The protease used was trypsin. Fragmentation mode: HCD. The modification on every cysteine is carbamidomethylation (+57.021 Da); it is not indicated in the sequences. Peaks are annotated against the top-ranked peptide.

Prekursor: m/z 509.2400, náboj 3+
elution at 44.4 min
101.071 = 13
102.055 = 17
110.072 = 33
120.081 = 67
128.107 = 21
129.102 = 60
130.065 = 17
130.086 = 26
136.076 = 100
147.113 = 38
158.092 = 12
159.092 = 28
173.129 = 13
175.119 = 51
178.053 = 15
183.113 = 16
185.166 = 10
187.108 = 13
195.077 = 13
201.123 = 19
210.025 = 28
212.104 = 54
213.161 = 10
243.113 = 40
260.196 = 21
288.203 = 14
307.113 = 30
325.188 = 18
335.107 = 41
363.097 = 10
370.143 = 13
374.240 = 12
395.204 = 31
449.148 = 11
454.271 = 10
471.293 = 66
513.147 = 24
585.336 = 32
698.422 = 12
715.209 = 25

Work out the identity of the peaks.
147.113 -> y1; 260.196 -> y2; 374.240 -> y3; 471.293 -> y4; 585.336 -> y5; 698.422 -> y6; 513.147 -> b3; 715.209 -> b5; 129.102 -> y1-H2O; 130.086 -> y1-NH3; 454.271 -> y4-NH3; 335.107 -> b2-H2O; 449.148 -> b3-CH4SO; 325.188 -> internal LNP; 363.097 -> internal CSD; 136.076 -> Y immonium

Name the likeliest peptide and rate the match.
- [Acetyl]-M[Oxidation]YCSDLLNPNLK, probability 99%

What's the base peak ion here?
That's Y immonium at m/z 136.076, in other words the immonium ion of tyrosine.